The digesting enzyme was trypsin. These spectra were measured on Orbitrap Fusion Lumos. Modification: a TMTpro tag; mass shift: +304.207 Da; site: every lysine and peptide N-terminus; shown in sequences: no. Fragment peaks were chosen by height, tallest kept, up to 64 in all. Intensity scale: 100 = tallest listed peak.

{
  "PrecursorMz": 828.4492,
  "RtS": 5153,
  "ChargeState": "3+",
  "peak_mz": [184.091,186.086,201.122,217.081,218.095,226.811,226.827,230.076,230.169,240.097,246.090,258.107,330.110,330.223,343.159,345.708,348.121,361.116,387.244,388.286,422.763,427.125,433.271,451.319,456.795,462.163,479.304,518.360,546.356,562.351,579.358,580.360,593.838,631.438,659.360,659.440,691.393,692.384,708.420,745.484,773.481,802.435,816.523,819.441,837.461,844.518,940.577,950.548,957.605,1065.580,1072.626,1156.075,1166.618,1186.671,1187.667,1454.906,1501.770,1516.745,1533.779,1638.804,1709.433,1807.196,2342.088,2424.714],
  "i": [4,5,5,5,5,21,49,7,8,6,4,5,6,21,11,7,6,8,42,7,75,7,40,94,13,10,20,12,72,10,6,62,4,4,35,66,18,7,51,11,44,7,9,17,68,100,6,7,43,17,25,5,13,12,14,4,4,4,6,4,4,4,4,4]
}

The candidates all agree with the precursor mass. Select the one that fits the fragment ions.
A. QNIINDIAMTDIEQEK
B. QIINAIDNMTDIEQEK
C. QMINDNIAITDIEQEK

QIINAIDNMTDIEQEK, listed as B. How many b and y ions match? 11 for A, 16 for B and 9 for C.

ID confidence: confident
Annotated peaks:
* 451.32 = y_1+ +K
* 580.36 = y_2+ +E
* 708.42 = y_3+ +Q
* 837.46 = y_4+ +E
* 950.55 = y_5+ +I
* 1065.58 = y_6+ +D
* 1166.62 = y_7+ +T
* 433.27 = b_1+ +Q
* 546.36 = b_2+ +I
* 659.44 = b_3+ +I
* 773.48 = b_4+ +N
* 844.52 = b_5+ +A
* 957.61 = b_6+ +I
* 1072.63 = b_7+ +D
* 1186.67 = b_8+ +N
* 1533.78 = b_11+ +MTD
* 562.35 = y_2-H2O+
* 691.39 = y_3-NH3+
* 345.71 = y_3-H2O++
* 940.58 = b_6-NH3+
* 1516.75 = b_11-NH3+
* 518.36 = a_2+
* 631.44 = a_3+
* 745.48 = a_4+
* 816.52 = a_5+
* 186.09 = internal NA
* 217.08 = internal TD
* 218.10 = internal NM-CO
* 230.08 = internal DN
* 240.10 = internal EQ-H2O
* 246.09 = internal NM
* 258.11 = internal EQ
* 330.11 = internal MTD-H2O
* 343.16 = internal IDN
* 348.12 = internal MTD
* 361.12 = internal DNM
* 462.16 = internal DNMT
* 1187.67 = b_8+ 13C